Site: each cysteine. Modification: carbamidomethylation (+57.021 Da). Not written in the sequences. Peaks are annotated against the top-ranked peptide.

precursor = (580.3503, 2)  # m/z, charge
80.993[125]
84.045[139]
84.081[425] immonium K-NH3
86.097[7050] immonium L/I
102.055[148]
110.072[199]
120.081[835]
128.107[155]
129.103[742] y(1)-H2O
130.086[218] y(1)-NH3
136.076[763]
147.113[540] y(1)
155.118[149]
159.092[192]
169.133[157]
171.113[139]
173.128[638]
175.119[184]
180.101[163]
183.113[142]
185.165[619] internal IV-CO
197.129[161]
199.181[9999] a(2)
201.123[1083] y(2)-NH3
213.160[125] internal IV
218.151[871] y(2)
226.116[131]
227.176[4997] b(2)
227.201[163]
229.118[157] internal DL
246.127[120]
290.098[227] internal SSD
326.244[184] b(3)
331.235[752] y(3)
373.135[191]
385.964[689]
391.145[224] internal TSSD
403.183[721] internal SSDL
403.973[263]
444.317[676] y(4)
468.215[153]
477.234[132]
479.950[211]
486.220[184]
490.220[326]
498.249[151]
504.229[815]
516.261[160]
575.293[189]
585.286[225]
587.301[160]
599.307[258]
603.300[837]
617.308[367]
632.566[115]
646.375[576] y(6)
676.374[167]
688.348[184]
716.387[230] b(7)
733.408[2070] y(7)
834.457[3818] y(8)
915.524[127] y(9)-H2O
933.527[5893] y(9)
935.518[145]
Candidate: LIVTSSDLIAK
Match confidence: 0.99
Modifications: none
Elemental formula: C52H94N12O17
Precursor mass error: +0.0 ppm
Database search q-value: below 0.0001
Source protein: Senescence domain-containing protein (BJF96_g8566, A0A2J8DS38)
Protein positions: 280-290
Taxon: Verticillium dahliae
Order taken from the database: S6-D7

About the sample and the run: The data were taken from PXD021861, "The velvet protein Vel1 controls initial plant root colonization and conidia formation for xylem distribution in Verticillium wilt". Origin (species): Verticillium dahliae JR2. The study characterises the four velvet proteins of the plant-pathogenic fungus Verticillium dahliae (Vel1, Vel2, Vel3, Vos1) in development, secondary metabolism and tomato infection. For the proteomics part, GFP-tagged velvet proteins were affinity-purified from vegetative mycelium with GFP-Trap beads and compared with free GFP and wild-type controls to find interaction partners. Recorded for this sample: strain: JR2; material: mycelium; medium: potato dextrose medium; time: 72 h growth; extract: GFP-Trap affinity pull-down. Protease: trypsin. Instrument used: Q Exactive HF. Peaks come from MaxQuant's processed lists, in which most multiply charged fragments are given as 1+.